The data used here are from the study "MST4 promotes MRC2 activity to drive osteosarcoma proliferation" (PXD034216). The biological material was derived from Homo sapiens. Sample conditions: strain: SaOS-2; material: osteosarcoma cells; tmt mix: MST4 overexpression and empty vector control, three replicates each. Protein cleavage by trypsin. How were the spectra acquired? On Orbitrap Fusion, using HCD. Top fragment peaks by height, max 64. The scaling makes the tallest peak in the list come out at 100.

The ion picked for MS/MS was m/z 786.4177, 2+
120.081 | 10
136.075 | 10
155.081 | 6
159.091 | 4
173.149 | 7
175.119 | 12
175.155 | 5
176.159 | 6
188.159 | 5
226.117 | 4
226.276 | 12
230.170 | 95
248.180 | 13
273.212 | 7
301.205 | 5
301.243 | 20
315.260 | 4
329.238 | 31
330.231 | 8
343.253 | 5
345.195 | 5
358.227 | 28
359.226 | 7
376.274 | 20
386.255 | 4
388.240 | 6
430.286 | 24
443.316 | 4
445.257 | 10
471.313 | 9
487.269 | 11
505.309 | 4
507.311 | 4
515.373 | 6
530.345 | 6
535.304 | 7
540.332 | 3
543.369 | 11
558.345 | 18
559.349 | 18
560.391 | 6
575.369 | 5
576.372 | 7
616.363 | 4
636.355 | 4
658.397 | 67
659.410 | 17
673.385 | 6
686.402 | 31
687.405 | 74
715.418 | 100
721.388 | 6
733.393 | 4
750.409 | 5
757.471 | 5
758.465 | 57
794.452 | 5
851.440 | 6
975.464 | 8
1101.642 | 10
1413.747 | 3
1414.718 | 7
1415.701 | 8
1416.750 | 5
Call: [TMT6plex]-ASFWTNMEK[TMT6plex]
Confidence: 0.90
Formula: C66[13C]8H112N14[15N]2O19S
Calculated monoisotopic mass: 1570.8219 Da
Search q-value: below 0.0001
Source protein: Conserved oligomeric Golgi complex subunit 5 (COG5, Q9UP83)
Organism: Homo sapiens
Precursor neutral mass: 1570.821 Da
Interpreted peaks: imm F (120.081) | imm W (159.091) | cleaved tag (230.170) | a1 (273.212) | b1 (301.205) | y1 (376.274) | b2 (388.240) | y2 (505.309) | a3 (507.311) | b3 (535.304) | y3 (636.355) | b4 (721.388) | y4 (750.409) | y5 (851.440)